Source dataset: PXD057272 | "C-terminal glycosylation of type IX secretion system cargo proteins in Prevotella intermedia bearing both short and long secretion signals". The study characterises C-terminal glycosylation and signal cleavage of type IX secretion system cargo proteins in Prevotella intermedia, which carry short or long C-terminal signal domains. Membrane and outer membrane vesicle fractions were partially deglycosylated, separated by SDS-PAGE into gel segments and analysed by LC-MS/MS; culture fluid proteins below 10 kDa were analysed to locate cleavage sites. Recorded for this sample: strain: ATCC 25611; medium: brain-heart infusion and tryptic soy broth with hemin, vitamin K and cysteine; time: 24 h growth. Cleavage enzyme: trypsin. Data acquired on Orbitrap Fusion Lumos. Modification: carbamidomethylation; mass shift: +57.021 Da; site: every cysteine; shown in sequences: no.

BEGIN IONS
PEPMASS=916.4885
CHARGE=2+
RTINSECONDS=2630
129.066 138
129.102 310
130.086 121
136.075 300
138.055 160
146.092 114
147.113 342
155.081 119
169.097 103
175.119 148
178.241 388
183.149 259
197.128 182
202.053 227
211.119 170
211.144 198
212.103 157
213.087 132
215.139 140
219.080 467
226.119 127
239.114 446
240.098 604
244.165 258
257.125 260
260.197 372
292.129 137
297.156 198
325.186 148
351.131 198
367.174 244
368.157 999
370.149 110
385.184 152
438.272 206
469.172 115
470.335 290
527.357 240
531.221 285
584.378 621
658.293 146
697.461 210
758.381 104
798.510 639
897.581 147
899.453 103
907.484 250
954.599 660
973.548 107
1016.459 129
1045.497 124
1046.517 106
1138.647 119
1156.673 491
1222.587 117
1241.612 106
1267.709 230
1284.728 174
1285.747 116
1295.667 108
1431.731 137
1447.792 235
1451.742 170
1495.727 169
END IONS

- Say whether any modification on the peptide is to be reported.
  Yes, as follows: oxidation on W6.

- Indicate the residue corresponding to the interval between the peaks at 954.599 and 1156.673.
  Subtraction gives 202.074, which matches the residue mass of tryptophan (W) with oxidation (202.074).

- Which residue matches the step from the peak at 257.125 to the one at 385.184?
  It works out to 128.059, which fits glutamine (Q) (residue mass 128.059).

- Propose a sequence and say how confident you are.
  QQQYQW(+15.99)GVTLGGPIIK
Confidence: 90%

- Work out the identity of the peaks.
  129.10 y1-H2O, 130.09 y1-NH3, 136.08 immonium Y, 147.11 y1, 155.08 int GP, 183.15 int PI-CO, 197.13 int TL-H2O, 211.14 int PI, 212.10 int GGP, 215.14 int TL, 239.11 b2-H2O, 240.10 b2-NH3, 257.13 b2, 260.20 y2, 292.13 int QY, 325.19 int LGGP, 367.17 b3-H2O, 368.16 b3-NH3, 385.18 b3, 470.34 y4, 527.36 y5, 531.22 b4-NH3, 584.38 y6, 658.29 b5-H2O, 697.46 y7, 798.51 y8, 897.58 y9, 907.48 parent-H2O 2+, 954.60 y10, 1016.46 b8-H2O, 1156.67 y11, 1267.71 y12-NH3, 1284.73 y12, 1447.79 y13

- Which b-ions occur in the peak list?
  b2 and b3.